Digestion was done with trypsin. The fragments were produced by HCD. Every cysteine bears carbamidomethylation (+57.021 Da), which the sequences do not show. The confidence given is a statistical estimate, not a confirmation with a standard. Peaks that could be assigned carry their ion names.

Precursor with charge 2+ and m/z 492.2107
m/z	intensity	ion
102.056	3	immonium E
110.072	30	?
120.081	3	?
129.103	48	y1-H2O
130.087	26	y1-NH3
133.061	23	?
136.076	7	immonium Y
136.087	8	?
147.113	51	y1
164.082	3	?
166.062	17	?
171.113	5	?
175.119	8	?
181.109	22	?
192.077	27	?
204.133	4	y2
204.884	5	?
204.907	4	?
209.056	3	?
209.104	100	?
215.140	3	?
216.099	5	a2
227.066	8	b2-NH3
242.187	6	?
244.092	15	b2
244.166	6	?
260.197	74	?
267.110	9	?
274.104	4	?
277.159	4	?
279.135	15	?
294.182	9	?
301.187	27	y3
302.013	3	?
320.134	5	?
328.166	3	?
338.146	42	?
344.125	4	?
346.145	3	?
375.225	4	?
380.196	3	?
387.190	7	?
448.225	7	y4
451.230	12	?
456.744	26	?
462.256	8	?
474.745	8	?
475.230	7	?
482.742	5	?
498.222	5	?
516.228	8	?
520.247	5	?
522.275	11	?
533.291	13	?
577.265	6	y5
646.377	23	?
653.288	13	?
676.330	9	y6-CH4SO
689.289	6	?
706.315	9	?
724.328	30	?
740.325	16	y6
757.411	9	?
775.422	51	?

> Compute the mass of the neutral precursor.
With 1.00728 as the proton mass, (m/z − 1.00728) × 2 = 982.407 Da.

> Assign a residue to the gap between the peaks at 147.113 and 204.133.
The difference is 57.020, which corresponds to glycine (G), residue mass 57.021.

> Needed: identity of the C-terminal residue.
K, lysine.

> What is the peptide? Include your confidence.
DQYEM(ox)PGK
Match confidence: 0.99

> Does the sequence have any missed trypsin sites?
Missed sites: 0.

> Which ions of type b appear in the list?
b2.

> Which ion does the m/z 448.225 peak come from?
The peak at m/z 448.225 belongs to y4, i.e. the last 4 residues (MPGK), charge 1+.